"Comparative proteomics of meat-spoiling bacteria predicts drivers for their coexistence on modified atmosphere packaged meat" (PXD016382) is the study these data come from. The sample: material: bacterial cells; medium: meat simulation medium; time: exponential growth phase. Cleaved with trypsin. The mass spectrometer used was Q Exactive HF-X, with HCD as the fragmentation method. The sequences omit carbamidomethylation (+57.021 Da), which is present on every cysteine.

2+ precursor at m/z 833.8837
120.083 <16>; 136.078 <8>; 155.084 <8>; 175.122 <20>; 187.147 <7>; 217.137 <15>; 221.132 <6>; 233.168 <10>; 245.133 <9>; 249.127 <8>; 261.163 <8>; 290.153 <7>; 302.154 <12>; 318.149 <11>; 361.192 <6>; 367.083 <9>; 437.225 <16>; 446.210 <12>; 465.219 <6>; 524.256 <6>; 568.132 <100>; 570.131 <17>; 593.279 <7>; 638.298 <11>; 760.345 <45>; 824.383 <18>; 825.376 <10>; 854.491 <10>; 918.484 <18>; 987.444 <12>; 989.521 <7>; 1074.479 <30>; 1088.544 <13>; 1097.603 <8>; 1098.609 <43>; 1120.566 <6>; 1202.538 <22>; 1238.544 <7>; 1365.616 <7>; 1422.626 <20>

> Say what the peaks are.
y12^2 (760.345) | y8 (1074.479) | y9 (1202.538) | y11 (1422.626) | y1 (175.122) | y6 (824.383) | Imm-F (120.083) | a4 (437.225) | a2 (217.137) | b3 (302.154) | y7 (987.444) | internal-PGYQ (446.210) | internal-PGY (318.149) | y5 (638.298) | b2 (245.133) | internal-PG (155.084) | Imm-Y (136.078) | y2 (290.153) | b5 (593.279) | y10 (1365.616) | b4 (465.219) | y4 (524.256) | y3 (361.192)

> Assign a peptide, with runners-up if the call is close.
#1 FPGYQSYWNYADR	firm, 99%

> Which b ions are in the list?
b2, b3, b4 and b5.

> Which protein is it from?
Apurinic/apyrimidinic endonuclease (xth, A0A1D2LXK3, Brochothrix thermosphacta), residues 47 to 59.